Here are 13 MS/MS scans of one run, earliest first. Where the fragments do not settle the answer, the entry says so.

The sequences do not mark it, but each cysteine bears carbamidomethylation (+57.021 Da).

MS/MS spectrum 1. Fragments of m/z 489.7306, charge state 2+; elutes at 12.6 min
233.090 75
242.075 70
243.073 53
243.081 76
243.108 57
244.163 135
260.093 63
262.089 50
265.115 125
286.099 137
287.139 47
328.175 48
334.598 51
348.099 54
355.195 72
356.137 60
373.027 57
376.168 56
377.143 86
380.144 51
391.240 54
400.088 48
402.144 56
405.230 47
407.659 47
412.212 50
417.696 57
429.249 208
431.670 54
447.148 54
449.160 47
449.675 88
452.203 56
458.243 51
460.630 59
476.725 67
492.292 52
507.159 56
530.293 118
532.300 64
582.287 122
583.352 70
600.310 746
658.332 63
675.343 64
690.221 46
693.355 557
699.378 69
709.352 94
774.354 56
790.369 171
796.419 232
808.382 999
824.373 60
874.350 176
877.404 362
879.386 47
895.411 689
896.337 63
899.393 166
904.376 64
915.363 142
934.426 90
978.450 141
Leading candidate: T[Dehydrated]SDYTGQPK
Reliability: 0.65
Lower-ranked matches: TS[Dehydrated]DYTGQPK - 0.20
The doubt is over which residue is modified.
Organism: Caulobacter vibrioides
Peak labels, assuming the first: 244.16 is y(2) | 429.25 is y(4) | 530.29 is y(5) | 693.36 is y(6) | 808.38 is y(7) | 895.41 is y(8) | 286.10 is b(3) | 449.16 is b(4) | 355.20 is y(3)-17 | 412.21 is y(4)-17 | 675.34 is y(6)-18 | 790.37 is y(7)-18 | 877.40 is y(8)-18 | 978.45 is precursor | 380.14 is int(DYT)

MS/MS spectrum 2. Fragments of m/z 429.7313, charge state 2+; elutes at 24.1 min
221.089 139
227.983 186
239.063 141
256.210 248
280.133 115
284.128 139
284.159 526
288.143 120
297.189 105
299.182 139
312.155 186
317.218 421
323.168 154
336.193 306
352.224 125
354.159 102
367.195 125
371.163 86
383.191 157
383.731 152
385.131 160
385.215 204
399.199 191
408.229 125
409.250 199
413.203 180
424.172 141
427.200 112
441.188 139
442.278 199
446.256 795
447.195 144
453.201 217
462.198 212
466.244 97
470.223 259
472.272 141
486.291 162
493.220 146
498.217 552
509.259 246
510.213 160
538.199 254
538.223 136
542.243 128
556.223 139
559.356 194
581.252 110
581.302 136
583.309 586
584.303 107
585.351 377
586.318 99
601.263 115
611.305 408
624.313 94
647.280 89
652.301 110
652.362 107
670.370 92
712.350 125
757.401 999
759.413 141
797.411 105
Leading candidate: TDT[Dehydrated]LEGLK
Reliability: 0.55
Lower-ranked matches: TD[Dehydrated]TLEGLK - 0.25; T[Dehydrated]DTLEGLK - 0.05
The doubt is over which residue is modified.
Organism: Caulobacter vibrioides
Peak labels, assuming the first: 317.22 is y(3) | 446.26 is y(4) | 757.40 is y(7) | 413.20 is b(4) | 542.24 is b(5) | 712.35 is b(7) | 581.25 is b(6)-18 | 312.16 is int(DT[Dehydrated]L) | 383.19 is int(T[Dehydrated]LEG)

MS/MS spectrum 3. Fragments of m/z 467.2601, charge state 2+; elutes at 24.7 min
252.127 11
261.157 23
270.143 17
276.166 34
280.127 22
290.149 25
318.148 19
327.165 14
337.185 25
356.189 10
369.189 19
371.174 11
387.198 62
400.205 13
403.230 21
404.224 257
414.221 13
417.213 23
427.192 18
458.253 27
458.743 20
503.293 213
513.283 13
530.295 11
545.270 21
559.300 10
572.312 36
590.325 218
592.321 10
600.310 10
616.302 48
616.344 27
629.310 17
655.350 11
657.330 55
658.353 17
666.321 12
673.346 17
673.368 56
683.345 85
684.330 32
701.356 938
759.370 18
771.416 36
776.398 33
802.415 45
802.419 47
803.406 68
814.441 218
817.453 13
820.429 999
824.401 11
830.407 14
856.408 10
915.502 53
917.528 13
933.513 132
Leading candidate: LFT[Dehydrated]SVQTR
Reliability: 0.90
Calculated mass: 932.5080 Da
Cleavages seen: 6 of 7
Organism: Caulobacter vibrioides
Peak labels: 276.17 is y(2) | 404.22 is y(3) | 503.29 is y(4) | 590.33 is y(5) | 337.19 is y(6)^2 | 820.43 is y(7) | 261.16 is b(2) | 530.30 is b(5) | 658.35 is b(6) | 387.20 is y(3)-17 | 572.31 is y(5)-18 | 655.35 is y(6)-18 | 802.42 is y(7)-18 | 803.41 is y(7)-17 | 458.25 is precursor-18^2 | 458.74 is precursor-17^2 | 933.51 is precursor | 270.14 is int(T[Dehydrated]SV) | 417.21 is int(FT[Dehydrated]SV)

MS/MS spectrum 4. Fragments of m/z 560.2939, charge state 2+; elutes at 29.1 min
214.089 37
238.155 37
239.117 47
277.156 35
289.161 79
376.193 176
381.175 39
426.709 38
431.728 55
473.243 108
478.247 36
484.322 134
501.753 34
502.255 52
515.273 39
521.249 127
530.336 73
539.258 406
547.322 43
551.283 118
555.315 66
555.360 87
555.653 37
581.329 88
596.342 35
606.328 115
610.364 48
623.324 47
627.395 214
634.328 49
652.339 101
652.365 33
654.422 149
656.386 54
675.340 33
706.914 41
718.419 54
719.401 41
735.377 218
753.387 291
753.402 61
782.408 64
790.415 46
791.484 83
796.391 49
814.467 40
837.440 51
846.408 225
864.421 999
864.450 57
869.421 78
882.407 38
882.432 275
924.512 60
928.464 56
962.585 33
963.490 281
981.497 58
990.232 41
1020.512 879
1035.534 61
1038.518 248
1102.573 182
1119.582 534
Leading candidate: not identified

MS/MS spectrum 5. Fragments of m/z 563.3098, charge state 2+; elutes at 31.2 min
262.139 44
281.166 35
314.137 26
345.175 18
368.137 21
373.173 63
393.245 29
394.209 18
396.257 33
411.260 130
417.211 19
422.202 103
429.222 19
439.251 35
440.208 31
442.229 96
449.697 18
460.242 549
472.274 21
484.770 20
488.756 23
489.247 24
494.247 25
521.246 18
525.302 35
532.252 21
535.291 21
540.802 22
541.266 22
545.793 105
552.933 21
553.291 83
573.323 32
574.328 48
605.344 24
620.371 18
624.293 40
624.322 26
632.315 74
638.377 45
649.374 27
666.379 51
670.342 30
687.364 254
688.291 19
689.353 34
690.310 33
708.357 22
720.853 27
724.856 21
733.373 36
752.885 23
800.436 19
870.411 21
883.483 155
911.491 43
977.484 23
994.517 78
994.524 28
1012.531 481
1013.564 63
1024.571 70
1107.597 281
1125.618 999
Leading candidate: IET[Dehydrated]INIPTDK
Reliability: 0.90
Calculated mass: 1124.6077 Da
Cleavages seen: 7 of 9
Organism: Caulobacter vibrioides
Peak labels: 262.14 is y(2) | 460.24 is y(4) | 573.32 is y(5) | 687.36 is y(6) | 800.44 is y(7) | 883.48 is y(8) | 1012.53 is y(9) | 439.25 is b(4) | 553.29 is b(5) | 666.38 is b(6) | 345.18 is y(3)-18 | 442.23 is y(4)-18 | 670.34 is y(6)-17 | 994.52 is y(9)-18 | 535.29 is b(5)-18 | 411.26 is a(4) | 525.30 is a(5) | 440.21 is int(ET[Dehydrated]IN)

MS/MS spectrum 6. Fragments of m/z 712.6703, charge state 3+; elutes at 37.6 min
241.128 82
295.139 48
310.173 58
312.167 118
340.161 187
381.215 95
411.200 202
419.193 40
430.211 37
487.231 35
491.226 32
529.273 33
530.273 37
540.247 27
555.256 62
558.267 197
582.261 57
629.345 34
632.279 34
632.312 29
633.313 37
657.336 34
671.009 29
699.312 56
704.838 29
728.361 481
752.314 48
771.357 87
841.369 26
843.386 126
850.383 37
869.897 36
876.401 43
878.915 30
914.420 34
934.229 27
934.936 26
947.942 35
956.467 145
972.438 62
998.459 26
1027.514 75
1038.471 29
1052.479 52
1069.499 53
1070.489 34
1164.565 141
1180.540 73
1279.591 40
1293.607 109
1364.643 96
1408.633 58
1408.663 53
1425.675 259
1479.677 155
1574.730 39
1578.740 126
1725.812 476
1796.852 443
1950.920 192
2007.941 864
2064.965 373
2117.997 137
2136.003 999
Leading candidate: AGGT[Dehydrated]AAFVDAEHALDPSYAYK
Reliability: 0.80
Peak labels: 310.17 is y(2) | 381.22 is y(3) | 728.36 is y(6) | 956.47 is y(8) | 1027.51 is y(9) | 1164.57 is y(10) | 1364.64 is y(12) | 1479.68 is y(13) | 1578.74 is y(14) | 1725.81 is y(15) | 1796.85 is y(16) | 1950.92 is y(18) | 2007.94 is y(19) | 2064.97 is y(20) | 340.16 is b(5) | 411.20 is b(6) | 558.27 is b(7) | 657.34 is b(8) | 843.39 is b(10) | 972.44 is b(11) | 555.26 is b(12)^2 | 1180.54 is b(13) | 1293.61 is b(14) | 1408.66 is b(15) | 704.84 is b(15)^2 | 540.25 is b(7)-18 | 1574.73 is b(17)-18 | 312.17 is a(5) | 530.27 is a(7) | 629.35 is a(8) | 2136.00 is precursor | 419.19 is int(PSYA)

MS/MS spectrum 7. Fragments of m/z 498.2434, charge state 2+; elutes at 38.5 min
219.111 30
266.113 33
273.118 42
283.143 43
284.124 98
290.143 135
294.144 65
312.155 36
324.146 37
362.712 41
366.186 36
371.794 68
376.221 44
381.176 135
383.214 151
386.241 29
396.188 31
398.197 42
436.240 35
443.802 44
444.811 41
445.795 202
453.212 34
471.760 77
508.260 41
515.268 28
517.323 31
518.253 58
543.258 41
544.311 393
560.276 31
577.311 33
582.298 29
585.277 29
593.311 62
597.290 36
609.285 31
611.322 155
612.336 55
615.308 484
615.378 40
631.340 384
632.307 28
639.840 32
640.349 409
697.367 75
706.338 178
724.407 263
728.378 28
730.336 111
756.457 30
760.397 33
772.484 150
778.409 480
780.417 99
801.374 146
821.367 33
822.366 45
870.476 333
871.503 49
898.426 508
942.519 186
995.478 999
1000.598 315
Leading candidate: PPADPLDDR
Reliability: 0.99
Calculated mass: 994.4720 Da
Cleavages seen: 7 of 8
Organism: Caulobacter vibrioides
Peak labels: 290.14 is y(2) | 518.25 is y(4) | 615.31 is y(5) | 730.34 is y(6) | 801.37 is y(7) | 898.43 is y(8) | 381.18 is b(4) | 706.34 is b(7) | 821.37 is b(8) | 273.12 is y(2)-17 | 597.29 is y(5)-18 | 995.48 is precursor | 284.12 is int(PAD) | 609.29 is int(PADPLD)

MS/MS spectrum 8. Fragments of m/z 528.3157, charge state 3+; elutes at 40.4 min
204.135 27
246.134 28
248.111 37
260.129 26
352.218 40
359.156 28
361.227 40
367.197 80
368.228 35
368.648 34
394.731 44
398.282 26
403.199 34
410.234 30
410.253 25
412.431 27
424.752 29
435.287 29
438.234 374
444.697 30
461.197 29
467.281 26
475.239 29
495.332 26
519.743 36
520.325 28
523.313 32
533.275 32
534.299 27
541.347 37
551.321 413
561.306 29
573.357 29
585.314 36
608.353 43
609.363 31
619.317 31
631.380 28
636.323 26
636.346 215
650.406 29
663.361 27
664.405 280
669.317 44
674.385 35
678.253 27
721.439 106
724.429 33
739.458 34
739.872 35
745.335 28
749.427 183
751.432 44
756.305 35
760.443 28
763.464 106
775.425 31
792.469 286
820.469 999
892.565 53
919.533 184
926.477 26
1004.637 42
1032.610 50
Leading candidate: GLT[Dehydrated]RPELAVLLAYGK
Reliability: 0.75
Lower-ranked matches: GLTRPE[Dehydrated]LAVLLAYGK - 0.10
The doubt is over which residue is modified.
Organism: Caulobacter vibrioides
Peak labels, assuming the first: 204.14 is y(2) | 367.20 is y(3) | 438.23 is y(4) | 551.32 is y(5) | 664.41 is y(6) | 763.46 is y(7) | 410.25 is b(4) | 636.35 is b(6) | 749.43 is b(7) | 820.47 is b(8) | 919.53 is b(9) | 1032.61 is b(10) | 573.36 is b(11)^2 | 534.30 is y(5)-17 | 619.32 is b(6)-17 | 608.35 is a(6) | 721.44 is a(7) | 792.47 is a(8)

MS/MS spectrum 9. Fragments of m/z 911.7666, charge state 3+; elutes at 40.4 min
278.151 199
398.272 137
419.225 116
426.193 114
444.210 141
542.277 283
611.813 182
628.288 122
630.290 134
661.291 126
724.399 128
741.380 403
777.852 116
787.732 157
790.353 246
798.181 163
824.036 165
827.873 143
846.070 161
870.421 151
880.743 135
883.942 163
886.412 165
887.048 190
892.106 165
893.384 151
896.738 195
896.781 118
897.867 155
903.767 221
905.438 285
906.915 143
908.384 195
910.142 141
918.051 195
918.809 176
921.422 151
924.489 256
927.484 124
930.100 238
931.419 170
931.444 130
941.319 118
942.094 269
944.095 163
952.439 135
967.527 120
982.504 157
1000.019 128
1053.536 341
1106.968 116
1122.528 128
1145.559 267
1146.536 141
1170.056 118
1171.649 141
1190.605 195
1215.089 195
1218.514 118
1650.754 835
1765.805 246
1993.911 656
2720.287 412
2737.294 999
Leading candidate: AEKDPSILNN[Deamidated]PQNEEEEALYAVMK
Reliability: 0.45
Lower-ranked matches: AEKDPSILNNPQN[Deamidated]EEEEALYAVMK - 0.20; AEKDPSILN[Deamidated]NPQNEEEEALYAVMK - 0.15; AEKDPSILNNPQ[Deamidated]NEEEEALYAVMK - 0.05
The doubt is over which residue is modified.
Organism: Caulobacter vibrioides
Peak labels, assuming the first: 278.15 is y(2) | 724.40 is y(6) | 924.49 is y(8) | 1053.54 is y(9) | 1650.75 is y(14) | 1765.81 is y(15) | 1145.56 is y(20)^2 | 444.21 is b(4) | 628.29 is b(6) | 741.38 is b(7) | 542.28 is b(10)^2 | 931.42 is y(16)-18^2 | 426.19 is b(4)-18 | 419.23 is b(8)-17^2 | 1170.06 is b(21)-18^2

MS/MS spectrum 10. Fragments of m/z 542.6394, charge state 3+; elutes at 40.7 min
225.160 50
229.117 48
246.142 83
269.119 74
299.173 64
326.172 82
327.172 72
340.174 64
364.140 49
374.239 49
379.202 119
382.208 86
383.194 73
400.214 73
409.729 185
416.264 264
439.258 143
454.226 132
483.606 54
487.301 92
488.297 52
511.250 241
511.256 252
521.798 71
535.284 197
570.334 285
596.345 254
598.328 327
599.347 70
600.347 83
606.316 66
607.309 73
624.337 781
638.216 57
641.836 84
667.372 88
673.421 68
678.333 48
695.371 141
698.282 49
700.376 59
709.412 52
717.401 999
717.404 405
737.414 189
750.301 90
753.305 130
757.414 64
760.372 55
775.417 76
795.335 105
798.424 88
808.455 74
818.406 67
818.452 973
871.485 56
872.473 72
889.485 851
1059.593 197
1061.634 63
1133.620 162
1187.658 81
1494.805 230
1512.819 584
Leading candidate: IPVEQGLATFT[Dehydrated]ALQR
Reliability: 0.90
Calculated mass: 1624.8937 Da
Cleavages seen: 10 of 14
Organism: Caulobacter vibrioides
Peak labels: 416.26 is y(3) | 487.30 is y(4) | 570.33 is y(5) | 717.40 is y(6) | 818.45 is y(7) | 409.73 is y(7)^2 | 889.49 is y(8) | 1059.59 is y(10) | 1187.66 is y(11) | 1512.82 is y(14) | 439.26 is b(4) | 624.34 is b(6) | 737.41 is b(7) | 808.46 is b(8) | 700.38 is y(6)-17 | 871.49 is y(8)-18 | 872.47 is y(8)-17 | 521.80 is y(10)-17^2 | 1494.81 is y(14)-18 | 606.32 is b(6)-18 | 607.31 is b(6)-17 | 229.12 is int(VE) | 299.17 is int(QGL) | 326.17 is int(PVE) | 511.25 is int(PVEQG)

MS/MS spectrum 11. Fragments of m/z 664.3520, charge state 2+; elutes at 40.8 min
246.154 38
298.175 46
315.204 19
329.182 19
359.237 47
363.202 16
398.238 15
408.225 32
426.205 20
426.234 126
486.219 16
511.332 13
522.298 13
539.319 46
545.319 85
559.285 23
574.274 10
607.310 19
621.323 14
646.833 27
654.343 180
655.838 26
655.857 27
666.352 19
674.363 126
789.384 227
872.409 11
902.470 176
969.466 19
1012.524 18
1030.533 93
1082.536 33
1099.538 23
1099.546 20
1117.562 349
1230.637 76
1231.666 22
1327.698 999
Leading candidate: PLSQLDEWLAR
Reliability: 0.99
Calculated mass: 1326.6932 Da
Cleavages seen: 9 of 10
Organism: Caulobacter vibrioides
Peak labels: 246.15 is y(2) | 359.24 is y(3) | 545.32 is y(4) | 674.36 is y(5) | 789.38 is y(6) | 902.47 is y(7) | 1030.53 is y(8) | 1117.56 is y(9) | 559.29 is y(9)^2 | 1230.64 is y(10) | 298.18 is b(3) | 426.23 is b(4) | 539.32 is b(5) | 654.34 is b(6) | 969.47 is b(8) | 1082.54 is b(9) | 1012.52 is y(8)-18 | 1099.55 is y(9)-18 | 607.31 is y(10)-17^2 | 408.23 is b(4)-18 | 522.30 is b(5)-17 | 398.24 is a(4) | 655.84 is precursor-17^2 | 1327.70 is precursor | 329.18 is int(LSQ) | 486.22 is int(QLDE)

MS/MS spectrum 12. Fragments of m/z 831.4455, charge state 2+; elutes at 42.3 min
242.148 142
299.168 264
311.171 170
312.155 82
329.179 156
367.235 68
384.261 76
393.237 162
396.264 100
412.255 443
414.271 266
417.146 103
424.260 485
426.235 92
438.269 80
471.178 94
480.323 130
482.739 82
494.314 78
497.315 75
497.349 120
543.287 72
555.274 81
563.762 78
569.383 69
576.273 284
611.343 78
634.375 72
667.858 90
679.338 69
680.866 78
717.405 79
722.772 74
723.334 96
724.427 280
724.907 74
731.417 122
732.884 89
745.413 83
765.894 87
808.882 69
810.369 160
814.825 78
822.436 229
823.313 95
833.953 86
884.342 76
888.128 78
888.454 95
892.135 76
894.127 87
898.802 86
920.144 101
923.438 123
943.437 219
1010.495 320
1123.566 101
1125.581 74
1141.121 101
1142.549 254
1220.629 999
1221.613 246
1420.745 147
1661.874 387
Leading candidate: LQSLPLSLSFGQ[Deamidated]TGGR
Reliability: 0.90
Calculated mass: 1660.8784 Da
Cleavages seen: 9 of 15
Organism: Caulobacter vibrioides
Peak labels: 576.27 is y(6) | 723.33 is y(7) | 810.37 is y(8) | 923.44 is y(9) | 1010.50 is y(10) | 1123.57 is y(11) | 1220.63 is y(12) | 1420.75 is y(14) | 242.15 is b(2) | 329.18 is b(3) | 765.89 is y(15)-18^2 | 311.17 is b(3)-18 | 312.16 is b(3)-17 | 424.26 is b(4)-18 | 822.44 is precursor-18^2 | 1661.87 is precursor | 426.24 is int(QSLP)

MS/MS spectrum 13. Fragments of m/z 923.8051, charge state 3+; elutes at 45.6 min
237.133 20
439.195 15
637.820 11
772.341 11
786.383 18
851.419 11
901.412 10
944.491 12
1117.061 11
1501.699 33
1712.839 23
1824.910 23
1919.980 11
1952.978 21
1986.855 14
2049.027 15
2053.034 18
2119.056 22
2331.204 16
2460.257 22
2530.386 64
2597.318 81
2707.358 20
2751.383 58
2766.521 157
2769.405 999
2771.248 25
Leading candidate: TAHEVLAELGHNNDPLLQVAQ[Deamidated]ELEK
Reliability: 0.35
Lower-ranked matches: TAHEVLAELGHNNDPLLQ[Deamidated]VAQELEK - 0.15; TAHEVLAELGHNN[Deamidated]DPLLQVAQELEK - 0.10; TAHEVLAELGHNNDPLLQVAQELEK with an M+1 precursor - 0.05
Peak labels, assuming the first: 2119.06 is y(19) | 2331.20 is y(21) | 2460.26 is y(22) | 2597.32 is y(23) | 439.20 is b(4) | 851.42 is b(8) | 1501.70 is b(14) | 1824.91 is b(17) | 1952.98 is b(18) | 2769.41 is precursor

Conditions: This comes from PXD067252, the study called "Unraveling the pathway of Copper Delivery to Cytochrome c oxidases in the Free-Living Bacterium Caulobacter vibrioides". The sample was sourced from Caulobacter vibrioides NA1000. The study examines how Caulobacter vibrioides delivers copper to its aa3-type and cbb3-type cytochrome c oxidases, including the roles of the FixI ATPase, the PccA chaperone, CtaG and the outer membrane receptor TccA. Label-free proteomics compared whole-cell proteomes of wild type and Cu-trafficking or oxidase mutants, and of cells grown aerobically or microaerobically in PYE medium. Washed cell pellets lysed by pressure disruption with 0.01% SDS; FASP with DTT/iodoacetamide and overnight trypsin digestion; nanoElute C18 25 cm nano-LC coupled to timsTOF Pro, DDA-PASEF, Mascot search. Sample details: strain: NA1000; material: whole cells. The enzyme used for digestion was trypsin. Instrument of acquisition: timsTOF Pro.